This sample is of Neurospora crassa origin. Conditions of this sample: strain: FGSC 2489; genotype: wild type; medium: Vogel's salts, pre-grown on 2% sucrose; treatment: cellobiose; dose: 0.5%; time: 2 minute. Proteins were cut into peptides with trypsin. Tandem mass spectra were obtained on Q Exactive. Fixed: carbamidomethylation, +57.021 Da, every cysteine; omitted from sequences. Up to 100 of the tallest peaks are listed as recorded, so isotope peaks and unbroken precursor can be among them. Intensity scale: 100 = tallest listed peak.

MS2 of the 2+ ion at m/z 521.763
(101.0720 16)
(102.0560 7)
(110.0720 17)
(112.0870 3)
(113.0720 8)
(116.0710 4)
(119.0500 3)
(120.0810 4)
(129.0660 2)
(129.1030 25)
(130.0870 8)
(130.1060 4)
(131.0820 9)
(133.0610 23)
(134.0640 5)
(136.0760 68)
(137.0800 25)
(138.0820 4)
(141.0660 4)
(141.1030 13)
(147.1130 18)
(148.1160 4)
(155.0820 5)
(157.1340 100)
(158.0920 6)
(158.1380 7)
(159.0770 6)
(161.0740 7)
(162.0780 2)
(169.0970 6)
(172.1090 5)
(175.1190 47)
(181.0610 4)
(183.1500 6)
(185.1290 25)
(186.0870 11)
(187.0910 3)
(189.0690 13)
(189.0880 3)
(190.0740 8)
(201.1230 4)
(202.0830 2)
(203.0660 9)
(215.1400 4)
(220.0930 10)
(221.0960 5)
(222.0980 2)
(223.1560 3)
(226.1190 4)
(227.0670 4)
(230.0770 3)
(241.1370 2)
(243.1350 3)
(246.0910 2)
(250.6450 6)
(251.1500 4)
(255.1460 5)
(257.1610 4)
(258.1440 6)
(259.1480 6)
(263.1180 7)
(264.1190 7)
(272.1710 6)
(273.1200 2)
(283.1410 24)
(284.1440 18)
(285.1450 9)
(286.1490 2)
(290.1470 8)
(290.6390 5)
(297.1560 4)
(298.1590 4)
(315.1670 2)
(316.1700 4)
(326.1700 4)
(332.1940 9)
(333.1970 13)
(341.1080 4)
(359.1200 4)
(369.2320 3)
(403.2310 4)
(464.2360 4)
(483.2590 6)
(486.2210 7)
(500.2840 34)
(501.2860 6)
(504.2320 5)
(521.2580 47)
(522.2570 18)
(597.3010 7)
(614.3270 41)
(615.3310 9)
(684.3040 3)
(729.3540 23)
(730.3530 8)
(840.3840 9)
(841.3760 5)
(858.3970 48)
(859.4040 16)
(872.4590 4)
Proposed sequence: AIEDNPIDR
P(correct): 99%
PTMs: none | Elemental formula: C43H71N13O17 | Theoretical neutral mass: 1041.5091 Da | Explained intensity: 42% | Bond coverage: 7 of 8 | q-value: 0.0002 | Protein match: Acetyltransferase (NCU04583, Q1K655) | Residues: 23-31 | Order not fixed by the main ion series: A1-I2
Peak assignments: 175.1190 [y(1)] | 290.1470 [y(2)] | 403.2310 [y(3)] | 500.2840 [y(4)] | 250.6450 [y(4)++] | 614.3270 [y(5)] | 729.3540 [y(6)] | 858.3970 [y(7)] | 185.1290 [b(2)] | 158.0920 [y(1)-NH3] | 273.1200 [y(2)-NH3] | 483.2590 [y(4)-NH3] | 597.3010 [y(5)-NH3] | 840.3840 [y(7)-H2O] | 841.3760 [y(7)-NH3] | 157.1340 [a(2)] | 202.0830 [DN-CO internal] | 215.1400 [IE-CO internal] | 230.0770 [DN internal] | 243.1350 [IE internal] | 326.1700 [PID internal] | 341.1080 [EDN-H2O internal] | 359.1200 [EDN internal] | 102.0560 [imm E] | 112.0870 [imm R-NH3] | 158.1380 [a(2) 13C] | 501.2860 [y(4) 13C] | 615.3310 [y(5) 13C] | 730.3530 [y(6) 13C] | 859.4040 [y(7) 13C]